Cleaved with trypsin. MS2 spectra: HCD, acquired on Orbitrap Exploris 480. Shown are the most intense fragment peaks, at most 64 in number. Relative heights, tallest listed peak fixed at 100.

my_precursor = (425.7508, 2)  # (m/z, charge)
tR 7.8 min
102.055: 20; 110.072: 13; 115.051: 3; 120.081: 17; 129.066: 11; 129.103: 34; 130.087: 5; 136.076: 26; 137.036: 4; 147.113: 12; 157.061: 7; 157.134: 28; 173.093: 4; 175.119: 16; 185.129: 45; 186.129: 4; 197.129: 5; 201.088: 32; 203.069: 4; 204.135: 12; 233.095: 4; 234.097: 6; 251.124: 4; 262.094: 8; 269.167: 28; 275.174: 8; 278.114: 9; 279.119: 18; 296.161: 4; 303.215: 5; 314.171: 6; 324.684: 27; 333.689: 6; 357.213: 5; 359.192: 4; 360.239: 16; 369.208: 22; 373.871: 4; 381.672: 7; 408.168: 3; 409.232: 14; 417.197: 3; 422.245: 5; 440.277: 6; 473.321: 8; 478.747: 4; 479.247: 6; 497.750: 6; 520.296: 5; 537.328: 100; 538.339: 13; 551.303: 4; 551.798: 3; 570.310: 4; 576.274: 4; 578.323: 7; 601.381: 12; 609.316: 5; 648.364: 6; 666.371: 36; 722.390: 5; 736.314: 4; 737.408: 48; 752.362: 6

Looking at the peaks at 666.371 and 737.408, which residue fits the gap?
The gap is 71.037, which matches alanine (A), residue mass 71.037.

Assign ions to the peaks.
{"537.328": "y4", "737.408": "y6", "185.129": "b2", "666.371": "y5", "129.103": "y1-H2O", "201.088": "int(AE)", "269.167": "y4++", "157.134": "a2", "324.684": "y5-H2O++", "369.208": "y6++", "102.055": "imm. E", "110.072": "imm. H", "147.113": "y1", "314.171": "b3", "333.689": "y5++", "440.277": "y3", "648.364": "y5-H2O", "303.215": "y2", "130.087": "y1-NH3", "520.296": "y4-NH3", "296.161": "b3-H2O", "173.093": "int(AE-CO)"}

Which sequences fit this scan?
IAEPHRK
Certainty: almost certain, 99%
Competing matches: none close

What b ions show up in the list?
b2 and b3.

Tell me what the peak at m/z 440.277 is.
The ion y3 accounts for m/z 440.277: the last 3 residues (HRK), charge 1+.

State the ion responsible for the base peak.
m/z 537.328, ion y4, the last 4 residues (PHRK), charge 1+.

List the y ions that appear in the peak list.
y1, y2, y3, y4, y5 and y6.